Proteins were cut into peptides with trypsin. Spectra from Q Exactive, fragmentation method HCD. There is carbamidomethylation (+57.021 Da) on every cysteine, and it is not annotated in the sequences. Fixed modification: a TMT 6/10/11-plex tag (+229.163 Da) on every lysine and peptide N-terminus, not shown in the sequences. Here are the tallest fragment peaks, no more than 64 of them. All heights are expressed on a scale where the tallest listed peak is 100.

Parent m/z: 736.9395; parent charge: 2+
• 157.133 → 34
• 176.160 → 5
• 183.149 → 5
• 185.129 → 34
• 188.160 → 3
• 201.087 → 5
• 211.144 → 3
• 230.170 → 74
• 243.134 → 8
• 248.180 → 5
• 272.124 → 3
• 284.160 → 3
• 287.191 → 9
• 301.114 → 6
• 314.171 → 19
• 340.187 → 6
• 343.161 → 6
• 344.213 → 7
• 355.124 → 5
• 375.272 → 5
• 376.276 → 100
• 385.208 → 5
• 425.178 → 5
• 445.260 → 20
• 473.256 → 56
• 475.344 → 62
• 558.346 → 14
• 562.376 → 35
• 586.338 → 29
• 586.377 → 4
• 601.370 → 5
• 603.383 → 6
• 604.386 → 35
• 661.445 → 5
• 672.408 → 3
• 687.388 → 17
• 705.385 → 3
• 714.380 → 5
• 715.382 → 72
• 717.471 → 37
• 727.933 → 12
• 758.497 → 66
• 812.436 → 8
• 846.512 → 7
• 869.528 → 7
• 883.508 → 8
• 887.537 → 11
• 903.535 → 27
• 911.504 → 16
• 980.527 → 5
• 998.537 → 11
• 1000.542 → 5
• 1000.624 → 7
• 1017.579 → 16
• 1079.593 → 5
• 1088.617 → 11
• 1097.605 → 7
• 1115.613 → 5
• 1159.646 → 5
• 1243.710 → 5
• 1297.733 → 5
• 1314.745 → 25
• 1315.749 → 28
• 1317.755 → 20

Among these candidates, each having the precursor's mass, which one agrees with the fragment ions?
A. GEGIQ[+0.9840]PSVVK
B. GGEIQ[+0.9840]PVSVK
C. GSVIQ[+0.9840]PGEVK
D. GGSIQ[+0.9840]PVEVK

B: GGEIQ[+0.9840]PVSVK.

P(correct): 99%
Peak identities: 230.170 is whole tag, 243.134 is EI internal, 284.160 is PVS internal, 287.191 is b1, 340.187 is IQ[+0.9840]P internal, 344.213 is b2, 376.276 is y1, 445.260 is a3, 473.256 is b3, 475.344 is y2, 558.346 is a4, 562.376 is y3, 586.338 is b4, 661.445 is y4, 687.388 is a5, 715.382 is b5, 727.933 is p-H2O++, 758.497 is y5, 812.436 is b6, 869.528 is y6-H2O, 883.508 is a7, 887.537 is y6, 911.504 is b7, 980.527 is b8-H2O, 998.537 is b8, 1000.624 is y7, 1079.593 is b9-H2O, 1097.605 is b9